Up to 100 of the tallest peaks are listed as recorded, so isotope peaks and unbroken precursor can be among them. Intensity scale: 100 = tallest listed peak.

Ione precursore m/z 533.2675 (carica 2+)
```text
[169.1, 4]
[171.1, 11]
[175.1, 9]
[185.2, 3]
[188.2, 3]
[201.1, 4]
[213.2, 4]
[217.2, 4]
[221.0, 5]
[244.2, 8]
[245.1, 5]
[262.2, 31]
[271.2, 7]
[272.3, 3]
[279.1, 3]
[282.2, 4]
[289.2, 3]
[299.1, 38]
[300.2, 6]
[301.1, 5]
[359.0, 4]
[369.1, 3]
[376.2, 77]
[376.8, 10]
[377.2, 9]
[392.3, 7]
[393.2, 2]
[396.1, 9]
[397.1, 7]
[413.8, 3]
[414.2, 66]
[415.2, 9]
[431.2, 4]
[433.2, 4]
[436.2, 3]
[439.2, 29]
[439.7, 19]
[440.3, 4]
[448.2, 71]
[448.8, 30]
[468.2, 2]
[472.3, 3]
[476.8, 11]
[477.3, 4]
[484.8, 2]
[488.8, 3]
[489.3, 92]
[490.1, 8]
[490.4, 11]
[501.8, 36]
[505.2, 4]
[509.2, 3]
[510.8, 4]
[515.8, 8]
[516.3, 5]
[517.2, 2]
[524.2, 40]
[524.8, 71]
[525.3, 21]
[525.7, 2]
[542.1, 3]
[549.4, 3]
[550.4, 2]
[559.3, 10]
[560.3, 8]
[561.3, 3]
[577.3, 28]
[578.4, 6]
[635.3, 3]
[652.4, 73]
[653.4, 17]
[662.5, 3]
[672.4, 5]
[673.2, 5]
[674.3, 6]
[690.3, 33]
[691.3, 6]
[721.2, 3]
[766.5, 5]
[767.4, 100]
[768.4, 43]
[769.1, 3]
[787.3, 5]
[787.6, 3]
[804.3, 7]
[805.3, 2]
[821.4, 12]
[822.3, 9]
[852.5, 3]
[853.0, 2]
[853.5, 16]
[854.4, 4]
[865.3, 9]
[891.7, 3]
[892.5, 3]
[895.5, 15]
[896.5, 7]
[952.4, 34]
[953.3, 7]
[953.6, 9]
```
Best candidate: LGQDYLNSR
Assignment confidence: 99%
Alternatives: none in contention
Calculated mass: 1064.5251 Da | Explained intensity: 66% | Backbone bonds with an ion: 8 of 8 | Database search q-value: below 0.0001 | From protein: ADP,ATP carrier protein (AB1Y20_022401, A0AB34JJH5) | Organism: Prymnesium parvum
Matched peaks: 171.1 [b2], 175.1 [y1], 244.2 [y2-18], 262.2 [y2], 271.2 [a3], 282.2 [b3-17], 299.1 [b3], 376.2 [y3], 396.1 [b4-18], 414.2 [b4], 415.2 [b4 M+1], 439.2 [y7-18^2], 448.2 [y7^2], 472.3 [y4-17], 476.8 [y8^2], 489.3 [y4], 524.2 [precursor-18^2], 559.3 [b5-18], 577.3 [b5], 578.4 [b5 M+1], 635.3 [y5-17], 652.4 [y5], 653.4 [y5 M+1], 672.4 [b6-18], 690.3 [b6], 691.3 [b6 M+1], 767.4 [y6], 768.4 [y6 M+1], 804.3 [b7], 805.3 [b7 M+1], 895.5 [y7], 896.5 [y7 M+1], 952.4 [y8], 953.3 [y8 M+1]

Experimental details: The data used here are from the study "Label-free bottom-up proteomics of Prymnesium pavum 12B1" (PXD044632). Taxon: Prymnesium parvum. Conditions of this sample: strain: 12B1; material: lyophilized cell pellet; extract: tryptic peptides (urea/SDS lysate). Protease: trypsin. The instrument was Orbitrap Fusion, and the fragmentation method was CID. The fragment scans are low resolution (about ±0.5 m/z).